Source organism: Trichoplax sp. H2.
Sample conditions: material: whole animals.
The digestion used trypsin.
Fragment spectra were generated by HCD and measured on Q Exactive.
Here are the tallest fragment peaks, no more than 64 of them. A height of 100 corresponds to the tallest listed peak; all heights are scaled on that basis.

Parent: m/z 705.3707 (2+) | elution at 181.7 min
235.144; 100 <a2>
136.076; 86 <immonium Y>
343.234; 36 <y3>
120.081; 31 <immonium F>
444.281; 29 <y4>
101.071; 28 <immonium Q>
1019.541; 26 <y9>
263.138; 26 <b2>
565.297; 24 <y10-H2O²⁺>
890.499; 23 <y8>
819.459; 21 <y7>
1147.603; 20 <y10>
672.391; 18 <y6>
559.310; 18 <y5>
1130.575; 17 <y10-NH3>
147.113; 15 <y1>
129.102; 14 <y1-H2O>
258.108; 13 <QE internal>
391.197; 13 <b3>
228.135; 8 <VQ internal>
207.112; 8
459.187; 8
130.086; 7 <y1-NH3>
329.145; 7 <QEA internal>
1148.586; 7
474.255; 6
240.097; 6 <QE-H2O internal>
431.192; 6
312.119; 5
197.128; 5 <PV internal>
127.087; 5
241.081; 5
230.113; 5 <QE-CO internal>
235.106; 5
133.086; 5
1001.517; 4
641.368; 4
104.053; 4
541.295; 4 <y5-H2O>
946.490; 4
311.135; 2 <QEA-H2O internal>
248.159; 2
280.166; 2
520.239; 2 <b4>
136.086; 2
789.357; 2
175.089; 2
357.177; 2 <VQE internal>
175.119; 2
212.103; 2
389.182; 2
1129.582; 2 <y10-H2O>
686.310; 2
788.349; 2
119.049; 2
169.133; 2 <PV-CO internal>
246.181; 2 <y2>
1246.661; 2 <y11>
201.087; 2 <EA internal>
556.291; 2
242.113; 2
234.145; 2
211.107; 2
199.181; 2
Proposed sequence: YVQEAFIDTPVK
Chance of being right: 99%
Theoretical neutral mass: 1408.7238 Da | Precursor error: +2.1 ppm | Bonds covered: 11 of 11 | Measured neutral mass: 1408.727 Da | Stretches of unproven order: none